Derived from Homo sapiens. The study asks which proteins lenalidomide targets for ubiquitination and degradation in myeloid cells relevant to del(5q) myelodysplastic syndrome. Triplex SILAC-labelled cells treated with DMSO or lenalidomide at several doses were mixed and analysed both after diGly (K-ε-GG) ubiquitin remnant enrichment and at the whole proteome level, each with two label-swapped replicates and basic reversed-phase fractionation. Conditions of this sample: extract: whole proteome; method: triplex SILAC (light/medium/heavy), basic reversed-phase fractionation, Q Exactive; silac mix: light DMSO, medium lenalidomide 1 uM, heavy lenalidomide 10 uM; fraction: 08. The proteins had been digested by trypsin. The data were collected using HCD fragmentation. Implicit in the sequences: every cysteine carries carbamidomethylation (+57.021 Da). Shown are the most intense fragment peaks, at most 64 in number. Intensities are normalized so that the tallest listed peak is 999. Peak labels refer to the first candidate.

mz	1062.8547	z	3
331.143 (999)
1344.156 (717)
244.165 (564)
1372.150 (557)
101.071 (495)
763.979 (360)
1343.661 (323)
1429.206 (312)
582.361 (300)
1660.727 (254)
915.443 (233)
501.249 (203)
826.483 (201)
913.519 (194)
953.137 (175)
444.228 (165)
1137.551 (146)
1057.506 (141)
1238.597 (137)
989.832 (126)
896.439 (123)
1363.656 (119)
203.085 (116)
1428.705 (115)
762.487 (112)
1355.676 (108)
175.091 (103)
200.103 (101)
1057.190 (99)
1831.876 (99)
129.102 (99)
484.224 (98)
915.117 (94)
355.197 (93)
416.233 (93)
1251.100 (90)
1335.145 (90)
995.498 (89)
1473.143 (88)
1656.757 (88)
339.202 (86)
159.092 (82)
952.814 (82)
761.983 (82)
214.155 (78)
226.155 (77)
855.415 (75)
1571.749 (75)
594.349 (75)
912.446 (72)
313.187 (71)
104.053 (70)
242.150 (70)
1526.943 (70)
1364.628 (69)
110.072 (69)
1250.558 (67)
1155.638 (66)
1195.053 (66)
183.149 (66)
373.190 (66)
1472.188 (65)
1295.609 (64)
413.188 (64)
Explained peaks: 244.165 -> y2 | 582.361 -> y5 | 826.483 -> y7 | 913.519 -> y8 | 1155.638 -> y10 | 1571.749 -> y14 | 1831.876 -> y16 | 1137.551 -> y20^2+ | 1195.053 -> y21^2+ | 1238.597 -> y22^2+ | 1343.661 -> y24^2+ | 1372.150 -> y25^2+ | 1428.705 -> y26^2+ | 995.498 -> y27^3+ | 203.085 -> b2 | 331.143 -> b3 | 444.228 -> b4 | 501.249 -> b5 | 1355.676 -> b13 | 1472.188 -> b27^2+ | 129.102 -> y1-H2O | 226.155 -> y2-H2O | 355.197 -> y3-NH3 | 1335.145 -> y24-NH3^2+ | 1363.656 -> y25-NH3^2+ | 484.224 -> b5-NH3 | 175.091 -> a2 | 416.233 -> a4 | 1057.190 -> prec-NH3^3+ | 200.103 -> int. AQ | 214.155 -> int. QL-CO | 242.150 -> int. QL | 313.187 -> int. AQL | 339.202 -> int. PLQ | 101.071 -> Imm-Q | 104.053 -> Imm-M | 1344.156 -> y24^2+ iso1 | 1429.206 -> y26^2+ iso1
Possible sequences:
* MAQLGPISDAKENPYGEDDNKSPFPLQPK (high)
Mods: none | Chemical formula: C140H216N36O47S | Precursor mass error: +2.6 ppm | Bonds covered: 14 of 28 | Organism: Homo sapiens | Residues whose order the peaks leave open: M1-A2, P6-I7, A10-N13, P14-Y15, G16-D19, N20-K21, P23-F24, P25-Q27, P28-K29